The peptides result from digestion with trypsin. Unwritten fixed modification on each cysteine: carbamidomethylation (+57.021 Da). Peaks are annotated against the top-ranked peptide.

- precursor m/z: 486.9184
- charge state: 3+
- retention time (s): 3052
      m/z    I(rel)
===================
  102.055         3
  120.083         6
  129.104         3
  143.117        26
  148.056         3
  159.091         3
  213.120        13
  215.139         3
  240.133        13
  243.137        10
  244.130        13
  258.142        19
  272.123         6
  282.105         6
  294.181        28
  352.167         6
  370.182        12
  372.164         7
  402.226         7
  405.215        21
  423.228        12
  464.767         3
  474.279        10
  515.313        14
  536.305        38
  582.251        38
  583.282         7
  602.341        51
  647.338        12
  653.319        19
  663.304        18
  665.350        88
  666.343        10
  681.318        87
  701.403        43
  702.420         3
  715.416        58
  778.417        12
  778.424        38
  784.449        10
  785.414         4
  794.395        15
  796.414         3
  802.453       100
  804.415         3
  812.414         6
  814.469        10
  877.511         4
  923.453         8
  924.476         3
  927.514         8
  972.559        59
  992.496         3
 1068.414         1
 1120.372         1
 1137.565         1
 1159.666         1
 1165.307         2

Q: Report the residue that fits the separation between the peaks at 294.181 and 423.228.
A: Observed 129.047, residue mass 129.043, matched to glutamate (E).

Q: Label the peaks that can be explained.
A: 294.181: y2, 423.228: y3, 536.305: y4, 665.350: y5, 778.424: y6, 877.511: y7, 992.496: y8, 370.182: b4, 582.251: b6, 681.318: b7, 794.395: b8, 923.453: b9, 129.104: y1-18, 405.215: y3-18, 647.338: y5-18, 352.167: b4-18, 663.304: b7-18, 653.319: a7, 215.139: int(LE-28), 243.137: int(LE), 102.055: Imm-E, 120.083: Imm-F, 666.343: y5 M+1

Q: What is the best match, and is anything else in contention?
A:
* APNSPDVLEIEFK [99%]

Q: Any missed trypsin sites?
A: Zero.

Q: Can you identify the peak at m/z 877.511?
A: The peak at m/z 877.511 is y7: the last 7 residues (VLEIEFK), charge 1+.

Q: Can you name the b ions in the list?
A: b4, b6, b7, b8 and b9.

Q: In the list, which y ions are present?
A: y2, y3, y4, y5, y6, y7 and y8.